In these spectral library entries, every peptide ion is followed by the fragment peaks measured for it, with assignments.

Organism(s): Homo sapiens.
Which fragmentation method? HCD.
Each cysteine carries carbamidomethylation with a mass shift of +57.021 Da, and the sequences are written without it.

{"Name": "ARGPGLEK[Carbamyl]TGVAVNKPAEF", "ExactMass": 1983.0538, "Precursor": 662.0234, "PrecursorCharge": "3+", "mz": [101.071,102.055,120.081,127.086,129.102,132.102,136.077,154.769,166.086,171.113,200.140,203.138,228.134,243.146,267.135,277.122,385.178,440.888,463.219,524.341,534.815,552.330,591.323,681.365,697.411,698.394,699.411,705.360,706.373,710.387,711.399,785.462,804.430,835.458,852.466,875.459,892.471,942.508,953.535,974.540,978.503,993.509,1001.453,1004.488,1010.541,1021.494,1031.543,1032.570,1056.544,1057.565,1077.589,1092.577,1094.447,1103.543,1120.567,1121.586,1132.616,1133.586,1191.602,1283.198,1296.110,1400.135,1848.280,1891.115], "ab": [12,36,26,63,57,33,18,12,45,24,12,83,18,41,20,19,12,11,45,16,12,37,20,61,18,51,24,39,29,16,16,16,54,26,40,98,22,21,21,25,22,43,11,31,46,100,52,26,25,15,22,16,18,20,39,29,31,12,16,12,12,12,14,12], "ann": ["","imm. E","imm. F","","","","","","y1","","","","int GVA","","","y2-H2O","","","y4","","","b6","y5","b7","","","","y6","","","","","y7","b8-NH3","b8","y8","","","b9","y9","","b10-NH3","","","b10","","y10","","","","","b11-NH3","","","","","y11","","","","","","",""]}
Match confidence: 0.90
Other possibilities: [Carbamyl]-ARGPGLEKTGVAVNKPAEF [0.10]

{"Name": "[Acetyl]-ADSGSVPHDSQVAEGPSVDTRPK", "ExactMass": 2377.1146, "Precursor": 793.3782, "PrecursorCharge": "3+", "mz": [114.056,175.071,229.082,244.166,258.109,288.119,294.952,298.103,316.114,329.106,350.145,355.126,373.136,400.268,424.148,442.157,450.253,460.167,478.763,501.315,534.280,541.224,543.286,553.232,562.234,565.237,578.800,611.771,612.273,616.340,664.306,715.409,717.687,735.348,788.040,802.441,861.917,864.392,899.498,901.475,901.941,910.450,956.518,960.485,1004.003,1032.014,1032.510,1085.553,1105.464,1123.469,1125.478,1156.598,1222.530,1256.696,1293.556,1295.594,1374.645,1422.609,1423.635,1424.605,1479.643,1586.785,1787.435,1963.165], "ab": [7,5,25,11,6,6,51,5,17,5,5,22,7,5,5,50,41,19,50,53,13,20,7,12,5,15,13,5,5,33,17,14,5,7,7,21,6,15,58,7,6,100,58,11,6,7,12,42,7,48,13,22,21,5,13,4,5,13,5,6,12,5,4,4], "ann": ["b1","","b2","y2","int AEG","a3","","b3-H2O","b3","","int PHD","b4-H2O","b4","y3","","b5-H2O","y8++","b5","y9++","y4","y10-H2O++","b6-H2O","y10++","b11-H2O++","b11++","int PHDSQ","y11++","b12++","b12++ 13C","y5","int PHDSQV","y6","","","","y7","y16++","","y8","","y17-NH3++","y17++","y9","","","y20++","y20++ 13C","y10","b11-H2O","b11","","y11","b12","","b13","","","b14","","","b15","","",""]}
Match confidence: 0.99